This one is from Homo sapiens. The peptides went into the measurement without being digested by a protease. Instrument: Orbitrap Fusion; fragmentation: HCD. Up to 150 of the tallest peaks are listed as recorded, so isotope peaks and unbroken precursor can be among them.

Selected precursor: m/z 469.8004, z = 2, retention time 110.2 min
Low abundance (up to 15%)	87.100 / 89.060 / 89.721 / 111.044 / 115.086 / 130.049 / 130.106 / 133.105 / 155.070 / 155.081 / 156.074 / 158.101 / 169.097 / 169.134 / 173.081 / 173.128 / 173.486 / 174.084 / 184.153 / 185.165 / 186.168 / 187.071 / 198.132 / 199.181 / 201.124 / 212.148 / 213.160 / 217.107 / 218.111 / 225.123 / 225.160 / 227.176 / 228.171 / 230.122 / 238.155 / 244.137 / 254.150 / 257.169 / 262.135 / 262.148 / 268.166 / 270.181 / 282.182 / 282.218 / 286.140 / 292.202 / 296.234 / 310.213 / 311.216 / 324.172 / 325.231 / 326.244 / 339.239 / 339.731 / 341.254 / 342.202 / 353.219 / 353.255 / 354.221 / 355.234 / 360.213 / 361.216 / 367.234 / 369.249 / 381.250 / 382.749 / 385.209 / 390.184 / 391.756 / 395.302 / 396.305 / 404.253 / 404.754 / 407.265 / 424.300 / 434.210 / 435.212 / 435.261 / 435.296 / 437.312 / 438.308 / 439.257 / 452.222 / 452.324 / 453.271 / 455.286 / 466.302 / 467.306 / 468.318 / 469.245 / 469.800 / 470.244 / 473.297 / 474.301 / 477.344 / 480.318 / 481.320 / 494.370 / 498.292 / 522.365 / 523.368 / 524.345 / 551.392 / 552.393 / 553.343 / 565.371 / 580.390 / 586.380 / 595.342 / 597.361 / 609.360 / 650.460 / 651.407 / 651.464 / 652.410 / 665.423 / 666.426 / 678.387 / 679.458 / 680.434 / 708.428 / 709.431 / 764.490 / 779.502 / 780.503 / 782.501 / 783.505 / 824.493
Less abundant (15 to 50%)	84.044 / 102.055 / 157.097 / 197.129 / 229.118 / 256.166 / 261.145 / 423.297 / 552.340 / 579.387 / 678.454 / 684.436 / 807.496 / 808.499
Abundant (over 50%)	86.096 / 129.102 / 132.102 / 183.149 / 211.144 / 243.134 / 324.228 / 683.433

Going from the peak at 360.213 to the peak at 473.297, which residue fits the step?
Subtraction gives 113.084, which matches the residue mass of leucine or isoleucine (L/I) (113.084).

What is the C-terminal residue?
Leucine or isoleucine [L/I].

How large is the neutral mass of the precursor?
It comes to 937.586 Da, via (m/z − 1.00728) × 2.

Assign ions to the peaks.
84.044 -> imm(E-H2O), 86.096 -> imm(L/I), 87.100 -> imm(L/I) isotope, 102.055 -> imm(E), 129.102 -> a2, 130.106 -> a2 isotope, 132.102 -> y1, 133.105 -> y1 isotope, 157.097 -> b2, 158.101 -> b2 isotope, 169.134 -> internal VP-CO, 183.149 -> internal PI-CO, 184.153 -> internal PI-CO isotope, 185.165 -> internal LV-CO, 186.168 -> internal LV-CO isotope, 197.129 -> internal VP, 198.132 -> internal VP isotope, 199.181 -> internal IL-CO, 201.124 -> internal VE-CO, 211.144 -> internal PI, 212.148 -> internal PI isotope, 213.160 -> internal LV, 227.176 -> internal IL, 228.171 -> a3, 229.118 -> internal VE, 230.122 -> internal VE isotope, 238.155 -> b3-H2O, 243.134 -> y2-H2O, 244.137 -> y2-H2O isotope, 256.166 -> b3, 257.169 -> b3 isotope, 261.145 -> y2, 262.148 -> y2 isotope, 310.213 -> internal VPI, 311.216 -> internal VPI isotope, 324.228 -> internal PIL, 325.231 -> internal PIL isotope, 326.244 -> internal ILV, 342.202 -> y3-H2O, 353.219 -> b4, 354.221 -> b4 isotope, 360.213 -> y3, 361.216 -> y3 isotope, 423.297 -> internal VPIL, 424.300 -> internal VPIL isotope, 438.308 -> a5, 455.286 -> y4-H2O, 466.302 -> b5, 467.306 -> b5 isotope, 469.800 -> precursor²⁺, 473.297 -> y4, 474.301 -> y4 isotope, 551.392 -> a6, 552.340 -> internal PILVE, 552.393 -> a6 isotope, 553.343 -> internal PILVE isotope, 579.387 -> b6, 580.390 -> b6 isotope, 586.380 -> y5, 650.460 -> a7, 651.464 -> a7 isotope, 665.423 -> y6-H2O, 666.426 -> y6-H2O isotope, 678.454 -> b7, 679.458 -> b7 isotope, 683.433 -> y6, 684.436 -> y6 isotope, 764.490 -> y7-H2O, 779.502 -> a8, 780.503 -> a8 isotope, 782.501 -> y7, 783.505 -> y7 isotope, 807.496 -> b8, 808.499 -> b8 isotope

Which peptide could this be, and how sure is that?
GVVPILVEL, near certain

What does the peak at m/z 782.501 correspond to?
The ion observed at m/z 782.501 is y7. It represents the last 7 residues (VPILVEL), charge 1+.

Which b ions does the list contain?
b2, b3, b4, b5, b6, b7 and b8.

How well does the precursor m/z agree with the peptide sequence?
The calculated m/z equals 469.7997; accordingly, the error equals +1.5 ppm.

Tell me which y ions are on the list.
y1, y2, y3, y4, y5, y6 and y7.